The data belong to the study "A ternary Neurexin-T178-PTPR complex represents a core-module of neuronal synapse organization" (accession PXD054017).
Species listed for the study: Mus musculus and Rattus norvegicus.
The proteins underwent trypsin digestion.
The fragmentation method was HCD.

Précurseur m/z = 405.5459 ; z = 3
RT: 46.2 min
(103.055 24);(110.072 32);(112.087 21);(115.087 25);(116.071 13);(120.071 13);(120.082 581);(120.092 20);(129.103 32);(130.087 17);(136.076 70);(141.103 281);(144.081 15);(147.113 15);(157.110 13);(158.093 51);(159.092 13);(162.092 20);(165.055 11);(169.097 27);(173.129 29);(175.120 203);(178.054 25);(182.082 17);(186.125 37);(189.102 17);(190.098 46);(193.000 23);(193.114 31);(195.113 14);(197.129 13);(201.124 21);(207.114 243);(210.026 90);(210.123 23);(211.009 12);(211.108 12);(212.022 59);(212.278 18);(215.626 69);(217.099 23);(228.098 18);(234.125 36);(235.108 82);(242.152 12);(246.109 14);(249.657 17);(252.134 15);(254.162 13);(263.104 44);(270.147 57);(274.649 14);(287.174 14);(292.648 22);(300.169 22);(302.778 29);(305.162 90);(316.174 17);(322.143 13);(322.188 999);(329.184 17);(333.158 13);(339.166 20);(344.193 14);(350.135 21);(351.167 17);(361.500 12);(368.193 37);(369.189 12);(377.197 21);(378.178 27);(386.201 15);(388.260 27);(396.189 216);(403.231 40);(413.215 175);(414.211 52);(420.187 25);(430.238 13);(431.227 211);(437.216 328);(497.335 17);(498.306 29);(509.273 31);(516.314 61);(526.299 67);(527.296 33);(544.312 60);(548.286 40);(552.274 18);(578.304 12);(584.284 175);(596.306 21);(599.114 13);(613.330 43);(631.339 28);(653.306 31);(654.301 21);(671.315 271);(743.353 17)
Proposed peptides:
1. (+57.02)-KTGSISFDFR (50%)
2. K(+57.02)TGSISFDFR (40%)
Too few site-determining ions to place the modification firmly.
Annotation, taking the likeliest candidate:
  112.087 imm R-NH3
  120.082 imm F
  157.110 y1-H2O
  158.093 y1-NH3
  173.129 SI-CO internal
  175.120 y1
  186.125 b1
  201.124 SI internal
  207.114 b4-H2O 2+
  217.099 SF-H2O internal
  228.098 TGS-H2O internal
  235.108 SF internal
  246.109 TGS internal
  263.104 FD internal
  270.147 b2-NH3
  287.174 b2
  292.648 y4 2+
  305.162 y2-NH3
  316.174 b6 2+
  322.188 y2
  344.193 b3
  350.135 SFD internal
  403.231 a4
  413.215 b4-H2O
  420.187 y3-NH3
  431.227 b4
  437.216 y3
  516.314 a5
  526.299 b5-H2O
  544.312 b5
  584.284 y4
  613.330 b6-H2O
  631.339 b6
  653.306 y5-H2O
  671.315 y5